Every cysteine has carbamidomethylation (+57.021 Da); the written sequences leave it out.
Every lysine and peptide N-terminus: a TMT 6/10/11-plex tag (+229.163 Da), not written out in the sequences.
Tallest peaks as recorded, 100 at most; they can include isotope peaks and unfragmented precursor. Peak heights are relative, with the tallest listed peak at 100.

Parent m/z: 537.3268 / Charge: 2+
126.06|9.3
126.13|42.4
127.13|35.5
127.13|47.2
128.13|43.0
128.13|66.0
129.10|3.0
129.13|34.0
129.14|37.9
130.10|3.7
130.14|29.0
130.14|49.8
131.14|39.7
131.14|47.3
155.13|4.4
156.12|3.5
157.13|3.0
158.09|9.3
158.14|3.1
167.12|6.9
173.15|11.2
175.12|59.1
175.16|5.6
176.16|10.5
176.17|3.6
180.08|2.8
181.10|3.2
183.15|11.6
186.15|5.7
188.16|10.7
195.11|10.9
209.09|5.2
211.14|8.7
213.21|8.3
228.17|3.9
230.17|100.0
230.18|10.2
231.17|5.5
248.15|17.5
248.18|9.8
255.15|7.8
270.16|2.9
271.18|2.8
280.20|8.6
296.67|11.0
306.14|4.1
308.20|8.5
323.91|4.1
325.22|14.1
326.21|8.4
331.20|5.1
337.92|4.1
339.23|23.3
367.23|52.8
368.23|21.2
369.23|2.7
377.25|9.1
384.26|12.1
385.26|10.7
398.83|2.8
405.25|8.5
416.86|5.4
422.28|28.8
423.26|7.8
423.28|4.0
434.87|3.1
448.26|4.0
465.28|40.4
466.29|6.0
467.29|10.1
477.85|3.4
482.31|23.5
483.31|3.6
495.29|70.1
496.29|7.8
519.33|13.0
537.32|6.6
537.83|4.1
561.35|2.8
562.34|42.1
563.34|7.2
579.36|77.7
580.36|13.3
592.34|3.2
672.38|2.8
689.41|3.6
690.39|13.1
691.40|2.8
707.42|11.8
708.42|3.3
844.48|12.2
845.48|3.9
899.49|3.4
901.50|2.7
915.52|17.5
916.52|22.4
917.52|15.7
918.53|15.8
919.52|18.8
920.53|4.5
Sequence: HQPPPIR, 95%
PTMs: only the fixed ones; Chemical formula: C46[13C]4H81N14[15N]O11; Calculated monoisotopic mass: 1072.6345 Da; Backbone bonds with an ion: 4 of 6; Protein match: Dihydropyrimidinase-related protein 1 (Crmp1, P97427); Location: 526-532; Taxon: Mus musculus; Measured neutral mass: 1072.639 Da; Order not fixed by the main ion series: P4-I6
Labelled peaks: 126.13 tag reporter; 127.13 tag reporter; 127.13 tag reporter; 128.13 tag reporter; 128.13 tag reporter; 129.13 tag reporter; 129.14 tag reporter; 130.14 tag reporter; 130.14 tag reporter; 131.14 tag reporter; 131.14 tag reporter; 158.09 y1-NH3; 167.12 internal PP-CO; 175.12 y1; 183.15 internal PI-CO; 195.11 internal PP; 211.14 internal PI; 230.17 whole tag; 231.17 whole tag M+1; 271.18 y2-NH3; 308.20 internal PPI; 339.23 a1; 367.23 b1; 368.23 b1 M+1; 369.23 b1 M+2; 405.25 internal PPPI; 465.28 y4-NH3; 466.29 y4-NH3 M+1; 467.29 a2; 482.31 y4; 483.31 y4 M+1; 495.29 b2; 496.29 b2 M+1; 537.32 parent²⁺; 537.83 parent²⁺ M+1; 562.34 y5-NH3; 563.34 y5-NH3 M+1; 579.36 y5; 580.36 y5 M+1; 592.34 b3; 690.39 y6-NH3; 691.40 y6-NH3 M+1; 707.42 y6; 708.42 y6 M+1

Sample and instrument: The sample was sourced from Mus musculus. Sample conditions: run type: fraction series; material: hippocampus; time: 12 months of age; extract: RIPA-insoluble fraction (8 M urea, 2% SDS); tmt mix: wild type and N40K transgenic; fraction: 33. Protein digestion was performed with trypsin. MS/MS on Q Exactive HF, fragmentation by HCD.